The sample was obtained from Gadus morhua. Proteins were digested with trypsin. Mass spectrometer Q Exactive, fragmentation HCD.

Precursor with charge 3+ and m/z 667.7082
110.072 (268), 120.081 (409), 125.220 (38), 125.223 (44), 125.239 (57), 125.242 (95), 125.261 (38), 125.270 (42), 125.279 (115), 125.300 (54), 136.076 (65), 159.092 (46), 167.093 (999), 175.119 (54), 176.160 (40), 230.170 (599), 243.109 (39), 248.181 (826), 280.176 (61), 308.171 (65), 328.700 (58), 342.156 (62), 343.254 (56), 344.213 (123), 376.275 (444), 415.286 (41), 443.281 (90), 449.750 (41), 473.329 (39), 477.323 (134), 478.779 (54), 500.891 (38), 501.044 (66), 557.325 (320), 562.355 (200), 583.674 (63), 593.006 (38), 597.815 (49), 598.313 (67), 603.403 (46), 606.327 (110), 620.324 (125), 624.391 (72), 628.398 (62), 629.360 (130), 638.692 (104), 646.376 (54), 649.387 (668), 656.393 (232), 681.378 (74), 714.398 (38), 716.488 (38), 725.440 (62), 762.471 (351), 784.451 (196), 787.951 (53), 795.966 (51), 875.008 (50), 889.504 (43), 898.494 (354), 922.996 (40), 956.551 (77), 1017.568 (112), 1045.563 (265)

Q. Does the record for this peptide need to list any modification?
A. Yes (a TMT 6/10/11-plex tag on the N-terminus, carbamidomethylation on H8 and a TMT 6/10/11-plex tag on K12).

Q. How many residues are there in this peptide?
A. The peptide is 12 residues long.

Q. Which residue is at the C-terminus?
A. The residue is lysine (K).

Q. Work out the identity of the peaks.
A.
- 376.28: y1 +K(tmt)
- 562.36: y2 +W
- 649.39: y3 +S
- 762.47: y4 +I
- 956.55: y5 +H(cam)
- 478.78: y5^2
- 344.21: b1 +(tmt)-N
- 443.28: b2 +V
- 557.33: b3 +N
- 656.39: b4 +V
- 784.45: b5 +Q
- 898.49: b6 +N
- 1045.56: b7 +F
- 620.32: b8^2 +H(cam)
- 415.29: a2
- 628.40: a4
- 1017.57: a7
- 243.11: internal QN
- 280.18: internal H(cam)I-CO
- 308.17: internal H(cam)I
- 342.16: internal FH(cam)
- 110.07: immonium H
- 120.08: immonium F
- 159.09: immonium W
- 230.17: intact tag

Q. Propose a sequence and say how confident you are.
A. (tmt)-NVNVQNFH(cam)ISWK(tmt)
Posterior probability: 90%
Not ruled out: none in contention

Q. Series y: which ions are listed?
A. y1, y2, y3, y4 and y5.

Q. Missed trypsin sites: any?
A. There are none.

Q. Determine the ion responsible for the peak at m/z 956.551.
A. At m/z 956.551 the ion is y5, which denotes the last 5 residues (HISWK), charge 1+.